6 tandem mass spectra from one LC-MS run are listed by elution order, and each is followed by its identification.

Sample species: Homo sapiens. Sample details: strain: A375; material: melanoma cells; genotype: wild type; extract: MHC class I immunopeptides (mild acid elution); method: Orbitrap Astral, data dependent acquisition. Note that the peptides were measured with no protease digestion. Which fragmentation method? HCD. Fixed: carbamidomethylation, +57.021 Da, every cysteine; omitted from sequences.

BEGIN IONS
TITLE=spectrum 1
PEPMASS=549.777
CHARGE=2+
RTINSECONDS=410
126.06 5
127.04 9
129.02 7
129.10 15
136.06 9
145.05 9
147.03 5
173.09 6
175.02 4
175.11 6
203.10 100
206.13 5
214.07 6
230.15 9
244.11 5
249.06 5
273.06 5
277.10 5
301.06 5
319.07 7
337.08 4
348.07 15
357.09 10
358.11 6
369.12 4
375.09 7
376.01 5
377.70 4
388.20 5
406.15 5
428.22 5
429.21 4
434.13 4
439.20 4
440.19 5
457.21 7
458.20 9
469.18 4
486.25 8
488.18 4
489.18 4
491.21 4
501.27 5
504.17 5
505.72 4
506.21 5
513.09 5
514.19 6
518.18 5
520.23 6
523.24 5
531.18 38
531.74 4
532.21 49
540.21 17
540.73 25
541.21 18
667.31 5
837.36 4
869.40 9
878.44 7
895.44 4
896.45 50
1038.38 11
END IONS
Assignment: TKPQESPGAPS - fairly high, 90%
Chemical formula: C46H75N13O18 | From protein: Protein FAM162A (FAM162A, Q96A26)
Peak identities: y2 = 203.10, y5 = 428.22, y9 = 869.40, b2 = 230.15, b9 = 896.45, b9-H2O = 878.44

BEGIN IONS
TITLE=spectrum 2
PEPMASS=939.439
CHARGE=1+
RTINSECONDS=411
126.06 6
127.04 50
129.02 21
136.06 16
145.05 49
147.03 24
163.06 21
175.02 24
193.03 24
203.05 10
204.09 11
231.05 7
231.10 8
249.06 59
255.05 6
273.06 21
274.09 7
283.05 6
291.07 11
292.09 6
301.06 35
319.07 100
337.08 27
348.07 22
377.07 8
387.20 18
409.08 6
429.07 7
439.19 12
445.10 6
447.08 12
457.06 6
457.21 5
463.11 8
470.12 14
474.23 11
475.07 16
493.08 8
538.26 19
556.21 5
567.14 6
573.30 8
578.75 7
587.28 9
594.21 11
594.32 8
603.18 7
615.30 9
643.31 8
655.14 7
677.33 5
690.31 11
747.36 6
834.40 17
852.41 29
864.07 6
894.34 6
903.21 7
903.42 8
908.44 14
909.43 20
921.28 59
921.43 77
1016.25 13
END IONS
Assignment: [Acetyl]-STRSVSSSS - fairly high, 90%
Chemical formula: C35H62N12O18 | From protein: Vimentin (VIM, P08670)
Peak identities: b2 = 231.10, b3 = 387.20, b4 = 474.23, b5 = 573.30, b7 = 747.36, b8 = 834.40, b4-NH3 = 457.21, b6-NH3 = 643.31, precursor-H2O = 921.43

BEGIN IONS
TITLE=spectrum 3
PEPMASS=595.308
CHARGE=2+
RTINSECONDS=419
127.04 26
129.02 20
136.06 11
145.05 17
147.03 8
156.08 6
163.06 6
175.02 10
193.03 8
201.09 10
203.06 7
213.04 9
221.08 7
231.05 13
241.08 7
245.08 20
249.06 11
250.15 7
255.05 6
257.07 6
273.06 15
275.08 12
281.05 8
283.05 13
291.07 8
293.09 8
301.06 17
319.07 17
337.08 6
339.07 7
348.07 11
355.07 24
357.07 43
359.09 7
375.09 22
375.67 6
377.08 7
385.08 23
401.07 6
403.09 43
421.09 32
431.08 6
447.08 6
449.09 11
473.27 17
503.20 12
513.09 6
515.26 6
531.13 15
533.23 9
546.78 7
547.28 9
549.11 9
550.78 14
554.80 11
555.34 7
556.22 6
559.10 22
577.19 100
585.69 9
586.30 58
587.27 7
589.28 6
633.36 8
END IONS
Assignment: EDIAQKSKAEA - fairly high, 85%
Chemical formula: C49H84N14O20 | From protein: Keratin, type II cytoskeletal 1 (KRT1, P04264)
Peak identities: y6 = 633.36, y9++ = 473.27, b2 = 245.08, b10++ = 550.78, y2-H2O = 201.09, precursor-H2O++ = 586.30

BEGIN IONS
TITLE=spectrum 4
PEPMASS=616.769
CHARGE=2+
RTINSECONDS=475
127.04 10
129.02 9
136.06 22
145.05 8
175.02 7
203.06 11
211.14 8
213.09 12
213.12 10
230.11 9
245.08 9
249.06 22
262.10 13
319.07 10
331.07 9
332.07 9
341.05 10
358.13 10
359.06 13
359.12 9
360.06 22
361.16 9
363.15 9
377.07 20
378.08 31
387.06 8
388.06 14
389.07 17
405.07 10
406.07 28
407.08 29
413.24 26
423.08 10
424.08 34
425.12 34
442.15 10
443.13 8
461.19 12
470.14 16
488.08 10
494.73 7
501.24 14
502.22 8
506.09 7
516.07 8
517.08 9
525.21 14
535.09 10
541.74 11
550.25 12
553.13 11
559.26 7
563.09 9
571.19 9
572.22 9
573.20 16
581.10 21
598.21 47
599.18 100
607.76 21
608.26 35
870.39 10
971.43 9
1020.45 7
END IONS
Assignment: PDGDEKDITQD - fairly high, 90%
Chemical formula: C49H77N13O24 | From protein: Transmembrane anterior posterior transformation protein 1 homolog (TAPT1, Q6NXT6)
Peak identities: y2 = 262.10, y3 = 363.15, y9 = 1020.45, b2 = 213.09, b8 = 870.39, b9 = 971.43, b10++ = 550.25, y2-NH3 = 245.08, b10-NH3++ = 541.74, precursor-H2O++ = 607.76, precursor-NH3++ = 608.26

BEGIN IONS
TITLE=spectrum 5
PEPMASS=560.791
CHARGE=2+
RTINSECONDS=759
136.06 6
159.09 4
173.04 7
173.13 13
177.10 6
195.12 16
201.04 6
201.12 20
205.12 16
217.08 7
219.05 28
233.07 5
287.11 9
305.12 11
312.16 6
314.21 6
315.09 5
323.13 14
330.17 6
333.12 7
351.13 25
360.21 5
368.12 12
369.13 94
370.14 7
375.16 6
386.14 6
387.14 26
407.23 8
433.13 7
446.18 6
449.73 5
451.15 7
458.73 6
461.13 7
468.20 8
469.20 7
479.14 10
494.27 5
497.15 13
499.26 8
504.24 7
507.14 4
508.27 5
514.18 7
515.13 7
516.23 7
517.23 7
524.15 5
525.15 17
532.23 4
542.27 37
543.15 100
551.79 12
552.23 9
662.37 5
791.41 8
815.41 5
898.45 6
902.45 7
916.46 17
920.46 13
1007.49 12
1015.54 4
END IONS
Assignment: LSEEDKLTVS - high, 99%
Chemical formula: C47H81N11O20 | From protein: ATP synthase F(1) complex subunit beta, mitochondrial (ATP5F1B, P06576)
Peak identities: y2 = 205.12, y6 = 662.37, y7 = 791.41, y8 = 920.46, y9 = 1007.49, b2 = 201.12, b3 = 330.17, b7 = 815.41, b8 = 916.46, b8++ = 458.73, b9 = 1015.54, b9++ = 508.27, y8-H2O = 902.45, b3-H2O = 312.16, b8-H2O = 898.45, b8-H2O++ = 449.73, b9-H2O++ = 499.26, a2 = 173.13, precursor-H2O++ = 551.79, internal LTV = 314.21

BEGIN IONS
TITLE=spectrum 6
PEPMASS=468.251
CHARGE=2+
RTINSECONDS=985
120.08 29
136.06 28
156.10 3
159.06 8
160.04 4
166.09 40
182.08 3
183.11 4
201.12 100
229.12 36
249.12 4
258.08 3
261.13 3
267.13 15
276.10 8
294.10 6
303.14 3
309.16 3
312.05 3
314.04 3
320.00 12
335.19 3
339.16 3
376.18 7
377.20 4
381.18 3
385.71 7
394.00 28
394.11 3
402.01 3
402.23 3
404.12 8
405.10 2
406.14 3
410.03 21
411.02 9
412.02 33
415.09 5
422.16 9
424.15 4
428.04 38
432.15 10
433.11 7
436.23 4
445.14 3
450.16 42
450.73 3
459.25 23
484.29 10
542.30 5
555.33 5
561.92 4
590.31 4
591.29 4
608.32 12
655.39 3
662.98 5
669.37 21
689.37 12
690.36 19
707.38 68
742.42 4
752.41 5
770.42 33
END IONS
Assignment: DIVRANTF - high, 99%
Chemical formula: C41H66N12O13 | From protein: Malate dehydrogenase, mitochondrial (MDH2, P40926)
Peak identities: y1 = 166.09, y2 = 267.13, y3 = 381.18, y5 = 608.32, y6 = 707.38, b2 = 229.12, b4 = 484.29, b5 = 555.33, b6 = 669.37, b6++ = 335.19, b7 = 770.42, b7++ = 385.71, y2-H2O = 249.12, y5-H2O = 590.31, y5-NH3 = 591.29, y6-H2O = 689.37, y6-NH3 = 690.36, b7-H2O = 752.41, b7-NH3++ = 377.20, a2 = 201.12, a7 = 742.42, precursor-H2O++ = 459.25, imm F = 120.08